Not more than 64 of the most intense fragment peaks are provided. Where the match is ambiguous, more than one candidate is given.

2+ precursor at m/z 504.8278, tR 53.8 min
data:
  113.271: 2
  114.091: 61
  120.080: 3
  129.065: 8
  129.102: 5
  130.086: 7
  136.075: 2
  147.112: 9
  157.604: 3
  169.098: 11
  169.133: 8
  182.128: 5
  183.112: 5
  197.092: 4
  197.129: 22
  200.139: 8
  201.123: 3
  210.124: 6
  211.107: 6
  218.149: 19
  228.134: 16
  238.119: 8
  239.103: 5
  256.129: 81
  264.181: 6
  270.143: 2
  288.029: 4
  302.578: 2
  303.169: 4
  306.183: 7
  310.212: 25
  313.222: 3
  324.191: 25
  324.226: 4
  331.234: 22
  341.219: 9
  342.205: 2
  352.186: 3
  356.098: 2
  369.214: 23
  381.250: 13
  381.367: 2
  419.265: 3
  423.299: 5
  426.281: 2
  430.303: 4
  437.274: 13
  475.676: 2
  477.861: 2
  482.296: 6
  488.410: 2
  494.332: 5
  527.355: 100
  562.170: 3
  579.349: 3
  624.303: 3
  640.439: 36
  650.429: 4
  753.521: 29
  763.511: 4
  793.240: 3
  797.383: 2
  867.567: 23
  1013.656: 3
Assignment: [Acetyl]-VNIIPVIAK
Posterior probability: 0.99
Modified residues: acetylation on the N-terminus
Molecular formula: C48H85N11O12
Theoretical neutral mass: 1007.6379 Da
Mass error: +3.1 ppm
Bonds covered: 8 of 8
Fragment matches:
a1	114.091
y1-H2O	129.102
y1-NH3	130.086
y1	147.112
internal-PV-CO	169.133
internal-PV	197.129
y2-H2O	200.139
y2-NH3	201.123
y2	218.149
a2	228.134
b2-H2O	238.119
b2-NH3	239.103
b2	256.129
y5^2	264.181
internal-IPV	310.212
y3-H2O	313.222
internal-IIP	324.226
y3	331.234
a3	341.219
b3-NH3	352.186
b3	369.214
internal-PVIA	381.250
internal-IIPV	423.299
y4	430.303
b4	482.296
y5	527.355
b5	579.349
y6	640.439
y7	753.521
y8	867.567

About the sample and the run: Organism: Homo sapiens. Which fragmentation method? HCD.